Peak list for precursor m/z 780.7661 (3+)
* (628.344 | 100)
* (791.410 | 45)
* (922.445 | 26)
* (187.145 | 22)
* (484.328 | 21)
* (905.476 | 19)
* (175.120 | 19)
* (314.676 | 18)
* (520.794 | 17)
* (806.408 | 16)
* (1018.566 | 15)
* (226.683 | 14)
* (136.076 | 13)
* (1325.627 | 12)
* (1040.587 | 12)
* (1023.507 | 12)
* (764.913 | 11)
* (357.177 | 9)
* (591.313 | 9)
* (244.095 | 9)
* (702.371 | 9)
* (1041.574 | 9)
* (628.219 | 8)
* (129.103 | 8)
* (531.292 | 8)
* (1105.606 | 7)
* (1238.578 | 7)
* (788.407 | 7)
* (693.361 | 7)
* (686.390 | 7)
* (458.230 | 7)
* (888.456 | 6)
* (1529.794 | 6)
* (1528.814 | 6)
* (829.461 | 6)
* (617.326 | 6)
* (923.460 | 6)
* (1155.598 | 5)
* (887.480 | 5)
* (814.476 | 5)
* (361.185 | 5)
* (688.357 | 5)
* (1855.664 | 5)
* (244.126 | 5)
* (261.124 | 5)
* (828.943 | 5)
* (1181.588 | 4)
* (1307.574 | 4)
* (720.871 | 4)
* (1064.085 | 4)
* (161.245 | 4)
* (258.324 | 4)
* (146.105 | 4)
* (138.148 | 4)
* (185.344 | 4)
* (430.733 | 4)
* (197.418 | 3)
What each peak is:
* 175.12 = y1+
* 484.33 = y4+
* 686.39 = y6+
* 814.48 = y7+
* 1040.59 = y9+
* 520.79 = y9++
* 1155.60 = y10+
* 1528.81 = y13+
* 764.91 = y13++
* 828.94 = y14++
* 458.23 = b4+
* 187.15 = a2+
* 357.18 = INE internal
* 136.08 = Y immonium
Candidate: TINEILKPYIDPEKSDPVIR [90%]
Formula: C106H174N26O33 | Monoisotopic mass: 2339.2737 Da | Error: +1.2 ppm | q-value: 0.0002 | Protein: Box C/D snoRNA protein 1 (ZNHIT6, Q9NWK9) | Protein positions: 369-388 | Protein's organism: Homo sapiens | Residues the ladder does not order: T1-E4, P8-I10, P12-E13, S15-D16, P17-I19

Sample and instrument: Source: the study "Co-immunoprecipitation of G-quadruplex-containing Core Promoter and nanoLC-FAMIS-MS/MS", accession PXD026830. The sample analysed here came from Homo sapiens. The digesting enzyme was trypsin. MS instrument: Orbitrap Exploris 480 | fragmentation: HCD.